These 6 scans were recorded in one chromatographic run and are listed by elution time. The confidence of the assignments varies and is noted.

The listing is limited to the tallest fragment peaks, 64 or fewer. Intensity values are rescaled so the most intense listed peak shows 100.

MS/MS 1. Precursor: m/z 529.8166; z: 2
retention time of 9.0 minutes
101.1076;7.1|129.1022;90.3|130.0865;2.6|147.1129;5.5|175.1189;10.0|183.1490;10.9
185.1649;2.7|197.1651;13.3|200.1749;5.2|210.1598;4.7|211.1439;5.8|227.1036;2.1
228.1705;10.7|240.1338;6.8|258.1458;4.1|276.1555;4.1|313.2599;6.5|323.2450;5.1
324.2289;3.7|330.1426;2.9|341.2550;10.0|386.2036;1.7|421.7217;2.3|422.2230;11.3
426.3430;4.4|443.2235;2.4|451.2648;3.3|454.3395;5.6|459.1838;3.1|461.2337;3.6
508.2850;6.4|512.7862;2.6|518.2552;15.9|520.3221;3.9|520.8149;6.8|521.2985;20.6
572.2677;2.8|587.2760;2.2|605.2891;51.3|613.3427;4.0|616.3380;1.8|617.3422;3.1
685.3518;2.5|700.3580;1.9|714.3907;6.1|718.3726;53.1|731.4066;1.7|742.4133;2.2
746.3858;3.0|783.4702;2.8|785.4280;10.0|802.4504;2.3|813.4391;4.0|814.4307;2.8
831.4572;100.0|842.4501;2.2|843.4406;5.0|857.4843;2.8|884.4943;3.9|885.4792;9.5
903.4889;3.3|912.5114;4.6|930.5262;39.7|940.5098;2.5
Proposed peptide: KVILSGGQEK
Match confidence: near certain, 99%
Calculated monoisotopic mass: 1057.6132 Da | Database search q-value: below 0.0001 | Taxon: Akkermansia muciniphila | Residues whose order the peaks leave open: G7-Q8
Ion assignments: 831.4572 = y8, 129.1022 = y1-H2O, 718.3726 = y7, 605.2891 = y6, 930.5262 = y9, 521.2985 = precursor-NH3++, 518.2552 = y5, 228.1705 = b2, 341.2550 = b3, 101.1076 = a1, 313.2599 = a3, 211.1439 = b2-NH3, 454.3395 = b4, 147.1129 = y1, 200.1749 = a2, 323.2450 = b3-H2O, 210.1598 = b2-H2O, 912.5114 = b9, 426.3430 = a4, 258.1458 = y2-H2O, 276.1555 = y2, 813.4391 = y8-H2O, 324.2289 = b3-NH3, 461.2337 = y4, 330.1426 = internal SGGQ, 783.4702 = b8, 814.4307 = y8-NH3, 130.0865 = y1-NH3, 443.2235 = y4-H2O, 587.2760 = y6-H2O, 700.3580 = y7-H2O, 386.2036 = y3-H2O

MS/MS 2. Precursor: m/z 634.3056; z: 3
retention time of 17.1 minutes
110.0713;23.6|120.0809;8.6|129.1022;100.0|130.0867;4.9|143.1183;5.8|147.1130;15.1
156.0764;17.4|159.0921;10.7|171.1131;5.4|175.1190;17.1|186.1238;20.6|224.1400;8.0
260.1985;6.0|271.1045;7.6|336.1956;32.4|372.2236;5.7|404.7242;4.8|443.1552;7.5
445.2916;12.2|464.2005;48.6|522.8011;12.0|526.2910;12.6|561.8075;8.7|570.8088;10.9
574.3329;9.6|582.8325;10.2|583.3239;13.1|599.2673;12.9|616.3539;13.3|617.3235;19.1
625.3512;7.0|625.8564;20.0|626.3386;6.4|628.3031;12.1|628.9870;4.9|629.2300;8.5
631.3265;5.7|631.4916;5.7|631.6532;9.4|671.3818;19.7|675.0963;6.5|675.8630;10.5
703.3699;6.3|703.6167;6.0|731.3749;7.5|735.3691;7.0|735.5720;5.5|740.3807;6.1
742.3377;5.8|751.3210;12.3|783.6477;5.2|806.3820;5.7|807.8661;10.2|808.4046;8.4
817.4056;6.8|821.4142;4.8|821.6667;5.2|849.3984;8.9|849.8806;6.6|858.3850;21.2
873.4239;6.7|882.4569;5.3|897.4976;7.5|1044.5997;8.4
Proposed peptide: GKTISERHSYLWGDDH
Match confidence: very likely, 90%
Calculated monoisotopic mass: 1899.8864 Da | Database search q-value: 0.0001 | Taxon: Akkermansia muciniphila | Residues whose order the peaks leave open: G1-K2, S5-L11, G13-D14
Ion assignments: 110.0713 = immonium H, 858.3850 = y14++, 186.1238 = b2, 156.0764 = y1, 751.3210 = y12++, 628.3031 = precursor-H2O+++, 159.0921 = immonium W, 807.8661 = y13++, 849.3984 = y14-H2O++, 629.2300 = y5, 271.1045 = y2, 443.1552 = y4, 873.4239 = b15++, 849.8806 = y14-NH3++

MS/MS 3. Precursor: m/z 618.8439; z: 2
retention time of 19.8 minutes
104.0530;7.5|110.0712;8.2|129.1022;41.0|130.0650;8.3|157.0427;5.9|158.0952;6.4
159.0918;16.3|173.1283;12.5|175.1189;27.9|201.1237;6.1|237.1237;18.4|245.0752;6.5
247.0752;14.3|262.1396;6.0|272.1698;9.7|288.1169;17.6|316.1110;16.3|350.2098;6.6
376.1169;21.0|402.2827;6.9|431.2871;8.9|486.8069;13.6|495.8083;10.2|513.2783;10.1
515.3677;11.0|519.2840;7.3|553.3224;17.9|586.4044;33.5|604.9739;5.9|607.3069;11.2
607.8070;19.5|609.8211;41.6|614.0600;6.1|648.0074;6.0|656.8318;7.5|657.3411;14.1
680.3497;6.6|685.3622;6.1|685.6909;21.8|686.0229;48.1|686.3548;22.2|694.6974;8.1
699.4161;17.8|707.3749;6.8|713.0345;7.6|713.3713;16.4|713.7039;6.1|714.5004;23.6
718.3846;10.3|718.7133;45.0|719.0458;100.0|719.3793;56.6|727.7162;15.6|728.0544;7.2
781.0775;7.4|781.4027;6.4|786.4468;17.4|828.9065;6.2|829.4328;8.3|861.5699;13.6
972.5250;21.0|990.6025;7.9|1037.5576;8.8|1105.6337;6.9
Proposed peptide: MDEFKALVKR
Match confidence: near certain, 99%
Calculated monoisotopic mass: 1235.6696 Da | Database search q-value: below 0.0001 | Taxon: Akkermansia muciniphila | Residues whose order the peaks leave open: V8-K9
Ion assignments: 586.4044 = y5, 175.1189 = y1, 714.5004 = y6, 376.1169 = b3, 553.3224 = y9++, 247.0752 = b2, 486.8069 = y8-H2O++, 861.5699 = y7, 515.3677 = y4, 495.8083 = y8++, 431.2871 = y7++, 990.6025 = y8, 104.0530 = immonium M, 1105.6337 = y9, 402.2827 = y3, 158.0952 = y1-NH3

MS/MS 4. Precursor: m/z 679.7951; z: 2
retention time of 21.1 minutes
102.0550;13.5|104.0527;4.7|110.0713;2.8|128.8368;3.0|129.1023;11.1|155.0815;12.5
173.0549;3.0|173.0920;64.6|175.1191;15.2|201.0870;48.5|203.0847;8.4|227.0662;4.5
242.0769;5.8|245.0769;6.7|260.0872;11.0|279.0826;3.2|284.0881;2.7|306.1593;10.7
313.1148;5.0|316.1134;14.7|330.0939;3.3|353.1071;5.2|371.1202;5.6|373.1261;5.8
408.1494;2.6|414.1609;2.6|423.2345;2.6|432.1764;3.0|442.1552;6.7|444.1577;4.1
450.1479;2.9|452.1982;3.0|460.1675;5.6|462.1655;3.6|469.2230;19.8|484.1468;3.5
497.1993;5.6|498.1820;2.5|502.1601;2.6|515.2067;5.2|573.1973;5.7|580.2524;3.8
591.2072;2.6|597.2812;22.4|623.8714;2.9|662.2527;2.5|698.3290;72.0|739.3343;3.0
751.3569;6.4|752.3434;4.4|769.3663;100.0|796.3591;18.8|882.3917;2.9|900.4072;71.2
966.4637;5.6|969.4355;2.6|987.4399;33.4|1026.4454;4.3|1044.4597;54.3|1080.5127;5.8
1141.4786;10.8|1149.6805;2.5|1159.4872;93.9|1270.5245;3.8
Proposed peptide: M(ox)MNGIGGSGDFTR
Match confidence: toss-up, 50%
Next best: MM(ox)NGIGGSGDFTR, long shot, 35%
Taxon: Akkermansia muciniphila
Ion assignments for the first candidate: 796.3591 = y8, 175.1191 = y1, 1080.5127 = y11, 966.4637 = y10, 104.0527 = immonium M, 279.0826 = b2, 739.3343 = y7, 450.1479 = b4, 423.2345 = y3

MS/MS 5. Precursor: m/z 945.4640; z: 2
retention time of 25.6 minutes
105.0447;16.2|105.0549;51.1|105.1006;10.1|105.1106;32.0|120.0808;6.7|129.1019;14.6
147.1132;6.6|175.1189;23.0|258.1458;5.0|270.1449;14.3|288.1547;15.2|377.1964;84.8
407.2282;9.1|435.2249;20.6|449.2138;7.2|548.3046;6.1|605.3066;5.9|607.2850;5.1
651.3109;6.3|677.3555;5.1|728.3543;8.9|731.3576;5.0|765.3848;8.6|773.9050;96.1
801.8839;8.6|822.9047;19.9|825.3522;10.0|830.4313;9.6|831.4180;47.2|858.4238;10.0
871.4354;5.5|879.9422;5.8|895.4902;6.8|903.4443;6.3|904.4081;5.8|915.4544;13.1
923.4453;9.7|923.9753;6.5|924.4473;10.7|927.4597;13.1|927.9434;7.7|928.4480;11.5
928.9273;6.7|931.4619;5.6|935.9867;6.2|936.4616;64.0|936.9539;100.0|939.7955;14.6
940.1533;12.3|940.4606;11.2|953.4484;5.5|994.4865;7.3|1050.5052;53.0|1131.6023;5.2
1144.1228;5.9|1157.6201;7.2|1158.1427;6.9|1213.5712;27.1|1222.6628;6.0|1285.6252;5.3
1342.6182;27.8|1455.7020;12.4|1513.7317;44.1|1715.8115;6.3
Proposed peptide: MPDNATEKIRELDAMR
Match confidence: very likely, 90%
Calculated monoisotopic mass: 1888.9135 Da | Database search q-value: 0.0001 | Taxon: Akkermansia muciniphila | Residues whose order the peaks leave open: N4-E11, L12-D13, A14-M15
Ion assignments: 936.9539 = precursor-NH3++, 773.9050 = y13++, 377.1964 = y3, 936.4616 = precursor-H2O++, 831.4180 = y14++, 1513.7317 = b13, 175.1189 = y1, 822.9047 = y14-NH3++, 765.3848 = y13-NH3++, 1715.8115 = b15, 605.3066 = y5, 879.9422 = y15++, 871.4354 = y15-NH3++, 1285.6252 = b11, 258.1458 = internal EK

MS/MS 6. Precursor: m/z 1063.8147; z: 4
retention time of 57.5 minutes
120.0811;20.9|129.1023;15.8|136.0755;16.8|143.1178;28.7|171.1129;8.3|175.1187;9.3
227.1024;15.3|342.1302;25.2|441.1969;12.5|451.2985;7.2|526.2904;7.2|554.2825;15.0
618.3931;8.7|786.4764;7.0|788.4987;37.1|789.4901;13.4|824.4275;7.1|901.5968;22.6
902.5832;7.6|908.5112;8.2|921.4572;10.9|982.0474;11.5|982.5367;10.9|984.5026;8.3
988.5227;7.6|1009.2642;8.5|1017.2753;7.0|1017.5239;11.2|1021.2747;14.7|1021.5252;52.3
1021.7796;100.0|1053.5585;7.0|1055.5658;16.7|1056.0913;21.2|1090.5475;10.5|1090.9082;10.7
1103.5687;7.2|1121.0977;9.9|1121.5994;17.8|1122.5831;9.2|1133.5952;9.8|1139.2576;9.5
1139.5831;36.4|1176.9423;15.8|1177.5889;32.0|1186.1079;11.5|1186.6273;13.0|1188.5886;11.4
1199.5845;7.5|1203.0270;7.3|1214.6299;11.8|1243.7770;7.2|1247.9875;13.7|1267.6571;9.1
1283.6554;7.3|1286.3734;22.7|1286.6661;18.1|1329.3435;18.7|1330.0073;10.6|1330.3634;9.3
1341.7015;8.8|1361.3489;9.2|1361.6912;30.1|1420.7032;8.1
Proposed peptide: GLPEDVLLFFRLGDFYEMFFEDAKEASAILGLTLTKR
Match confidence: very likely, 90%
Calculated monoisotopic mass: 4251.1966 Da | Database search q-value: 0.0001 | Taxon: Akkermansia muciniphila | Residues whose order the peaks leave open: G1-L2, P3-V6, F9-E17, E21-D22, A23-E25, A26-I29, G31-L32, T33-L34, T35-K36
Ion assignments: 1021.7796 = y35++++ 2nd isotope, 1021.5252 = y35++++ isotope, 788.4987 = y7, 1139.5831 = y29+++ isotope, 1361.6912 = y35+++ isotope, 143.1178 = a2, 342.1302 = internal PED, 901.5968 = y8, 120.0811 = immonium F, 1121.5994 = y20++ isotope, 136.0755 = immonium Y, 1055.5658 = y19++, 1176.9423 = y30+++, 554.2825 = internal PEDVL, 1021.2747 = y35++++, 441.1969 = internal PEDV, 1214.6299 = y31+++, 982.0474 = y18++, 1121.0977 = y20++, 1139.2576 = y29+++, 175.1187 = y1, 1361.3489 = y35+++, 618.3931 = y5, 171.1129 = b2, 908.5112 = y17++, 1283.6554 = b34+++, 451.2985 = y8++, 1243.7770 = y12, 786.4764 = y15++

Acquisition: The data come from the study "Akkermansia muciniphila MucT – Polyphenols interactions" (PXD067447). Sample from Akkermansia muciniphila ATCC BAA-835. Recorded for this sample: strain: MucT (ATCC BAA-835); material: cells; medium: basal medium; treatment: vehicle control; time: 21 h. The enzyme used for digestion was trypsin. Spectra were recorded on Orbitrap Exploris 480 using HCD fragmentation.